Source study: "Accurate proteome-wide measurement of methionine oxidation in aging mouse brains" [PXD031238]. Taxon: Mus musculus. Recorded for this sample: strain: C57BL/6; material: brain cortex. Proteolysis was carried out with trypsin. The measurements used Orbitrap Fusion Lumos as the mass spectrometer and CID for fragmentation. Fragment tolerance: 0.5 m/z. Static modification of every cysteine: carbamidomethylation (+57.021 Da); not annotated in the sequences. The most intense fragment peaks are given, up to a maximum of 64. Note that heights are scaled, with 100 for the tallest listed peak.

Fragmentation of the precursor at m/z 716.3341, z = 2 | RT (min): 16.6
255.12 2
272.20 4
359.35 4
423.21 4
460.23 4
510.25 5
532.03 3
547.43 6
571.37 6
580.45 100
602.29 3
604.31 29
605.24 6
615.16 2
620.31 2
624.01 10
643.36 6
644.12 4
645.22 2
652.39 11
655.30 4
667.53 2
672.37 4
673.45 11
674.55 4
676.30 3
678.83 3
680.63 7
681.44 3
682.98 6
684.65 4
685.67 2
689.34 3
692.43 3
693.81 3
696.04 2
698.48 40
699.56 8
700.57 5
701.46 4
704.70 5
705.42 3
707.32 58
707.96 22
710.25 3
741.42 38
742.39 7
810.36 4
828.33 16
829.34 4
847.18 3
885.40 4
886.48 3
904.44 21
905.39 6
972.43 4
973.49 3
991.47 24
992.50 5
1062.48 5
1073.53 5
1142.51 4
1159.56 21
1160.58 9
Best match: AGGSPASYHGSTSPR
Reliability: 99%
Chemical formula: C59H90N20O22
Monoisotopic mass: 1430.6539 Da
Mass error: -0.1 ppm
Explained intensity: 68%
Backbone bonds with an ion: 12 of 14
Precursor neutral mass: 1430.654 Da
Stretches of unproven order: A1-G2, P14-R15
Labelled peaks: y2 272.20; y3 359.35; b6-H2O 423.21; y4 460.23; b7-H2O 510.25; y5 547.43; y11²⁺ 580.45; y6 604.31; y6 isotope 605.24; y12²⁺ 624.01; y13²⁺ 652.39; b8-H2O 673.45; b8-H2O isotope 674.55; prec-H2O²⁺ 707.32; y7 741.42; y7 isotope 742.39; b9-H2O 810.36; b9 828.33; b9 isotope 829.34; b10 885.40; y8 904.44; y8 isotope 905.39; b11 972.43; y9 991.47; y9 isotope 992.50; y10 1062.48; b12 1073.53; y11 1159.56